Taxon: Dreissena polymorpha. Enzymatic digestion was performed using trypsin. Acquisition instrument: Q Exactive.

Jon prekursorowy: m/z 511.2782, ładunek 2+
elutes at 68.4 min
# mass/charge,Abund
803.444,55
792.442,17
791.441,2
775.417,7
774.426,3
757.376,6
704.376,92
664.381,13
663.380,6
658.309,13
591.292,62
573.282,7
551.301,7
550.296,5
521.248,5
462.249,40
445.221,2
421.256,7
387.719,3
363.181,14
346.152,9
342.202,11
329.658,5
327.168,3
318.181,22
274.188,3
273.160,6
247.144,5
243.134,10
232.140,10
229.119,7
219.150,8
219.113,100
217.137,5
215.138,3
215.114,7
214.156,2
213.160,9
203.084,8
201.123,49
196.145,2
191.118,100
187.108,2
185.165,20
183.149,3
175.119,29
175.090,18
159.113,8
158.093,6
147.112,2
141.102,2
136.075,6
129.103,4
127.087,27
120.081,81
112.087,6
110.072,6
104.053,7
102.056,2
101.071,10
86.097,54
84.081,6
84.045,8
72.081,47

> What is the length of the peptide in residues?
The peptide is 9 residues long.

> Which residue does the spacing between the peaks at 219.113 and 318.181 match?
The distance between the peaks is 99.068, which fits the residue mass of valine (V), 99.068.

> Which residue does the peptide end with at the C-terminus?
Arginine [R].

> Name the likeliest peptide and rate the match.
AFVLEVMGR
Estimated confidence: 99%

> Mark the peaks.
219.113 [b2]; 191.118 [a2]; 704.376 [y6]; 120.081 [F immonium]; 591.292 [y5]; 803.444 [y7]; 86.097 [L/I immonium]; 72.081 [V immonium]; 462.249 [y4]; 175.119 [y1]; 318.181 [b3]; 185.165 [internal VL-CO]; 363.181 [y3]; 342.202 [internal VLE]; 243.134 [internal LE]; 232.140 [y2]; 213.160 [internal VL]; 346.152 [y3-NH3]; 84.045 [E-H2O immonium]; 219.150 [internal FV-CO]; 573.282 [y5-H2O]; 215.114 [y2-NH3]; 104.053 [M immonium]; 158.093 [y1-NH3]; 112.087 [R-NH3 immonium]; 247.144 [internal FV]; 215.138 [internal LE-CO]; 102.056 [E immonium]; 445.221 [y4-NH3]
Likely also present: DIQLEFVR/2 at m/z 510.28, with 229.119 [b2]; 274.188 [y2]; 421.256 [y3]; 550.296 [y4]; 663.380 [y5]; 791.441 [y6]